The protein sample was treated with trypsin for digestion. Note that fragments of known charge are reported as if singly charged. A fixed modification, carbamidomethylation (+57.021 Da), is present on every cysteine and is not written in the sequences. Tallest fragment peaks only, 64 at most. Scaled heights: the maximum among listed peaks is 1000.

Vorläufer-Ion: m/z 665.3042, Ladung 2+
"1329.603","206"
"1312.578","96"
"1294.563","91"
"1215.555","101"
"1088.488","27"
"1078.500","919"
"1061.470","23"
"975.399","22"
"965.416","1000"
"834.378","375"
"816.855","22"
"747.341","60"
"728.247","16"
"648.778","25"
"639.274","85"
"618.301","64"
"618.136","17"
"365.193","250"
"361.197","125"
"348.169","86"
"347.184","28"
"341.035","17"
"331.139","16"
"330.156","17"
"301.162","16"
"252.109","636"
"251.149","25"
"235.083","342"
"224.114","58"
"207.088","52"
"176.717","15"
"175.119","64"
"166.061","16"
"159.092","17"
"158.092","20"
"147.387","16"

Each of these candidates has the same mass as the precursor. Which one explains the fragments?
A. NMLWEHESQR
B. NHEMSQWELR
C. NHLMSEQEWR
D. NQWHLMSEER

C, NHLMSEQEWR. The number of matched b and y ions is 2 for A, 4 for B, 10 for C and 2 for D.

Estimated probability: 0.99
Peaks accounted for: {"158.092": "y1-NH3", "159.092": "W immonium", "175.119": "y1", "224.114": "a2", "235.083": "b2-NH3", "251.149": "HL internal", "252.109": "b2", "347.184": "b3-H2O", "348.169": "b3-NH3", "361.197": "y2", "365.193": "b3", "618.301": "y4", "747.341": "y5", "834.378": "y6", "965.416": "y7", "1061.470": "y8-NH3", "1078.500": "y8", "1215.555": "y9", "1329.603": "precursor"}